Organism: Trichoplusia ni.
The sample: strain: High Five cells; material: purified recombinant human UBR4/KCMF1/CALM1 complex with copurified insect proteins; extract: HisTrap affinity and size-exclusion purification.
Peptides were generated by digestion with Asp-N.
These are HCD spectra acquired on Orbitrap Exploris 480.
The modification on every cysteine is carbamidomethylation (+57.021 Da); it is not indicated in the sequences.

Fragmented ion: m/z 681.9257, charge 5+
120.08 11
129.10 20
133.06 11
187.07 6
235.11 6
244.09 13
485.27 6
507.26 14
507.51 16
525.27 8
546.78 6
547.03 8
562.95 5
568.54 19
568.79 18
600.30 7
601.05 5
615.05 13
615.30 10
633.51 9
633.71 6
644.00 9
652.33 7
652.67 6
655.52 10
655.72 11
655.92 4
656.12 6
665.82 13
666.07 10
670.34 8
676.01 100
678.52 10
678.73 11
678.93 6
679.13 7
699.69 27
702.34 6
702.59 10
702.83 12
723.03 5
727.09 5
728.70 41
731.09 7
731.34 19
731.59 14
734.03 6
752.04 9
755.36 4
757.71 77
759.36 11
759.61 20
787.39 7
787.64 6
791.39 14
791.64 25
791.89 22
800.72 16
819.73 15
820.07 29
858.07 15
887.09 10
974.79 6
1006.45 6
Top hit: DQKLDFSDGESSAPNKGGPRSGGNRASVESERA (probable)
Formula: C137H221N47O55; Neutral mass: 3404.592 Da
Explained peaks: 120.08 [F immonium]; 187.07 [internal GE]; 235.11 [internal FS]; 244.09 [b2]; 485.27 [b4]; 562.95 [y17+++]; 600.30 [b5]; 676.01 [y20+++]; 678.52 [precursor-NH3^5]; 678.73 [precursor-NH3^5 13C]; 678.93 [precursor-NH3^5 13C2]; 679.13 [precursor-NH3^5 13C3]; 699.69 [y21+++]; 728.70 [y22+++]; 757.71 [y23+++]; 759.36 [y7-H2O]; 800.72 [y24+++]; 819.73 [y25+++]; 820.07 [y25+++ 13C]; 858.07 [y26+++]; 887.09 [y27+++]; 1006.45 [b9]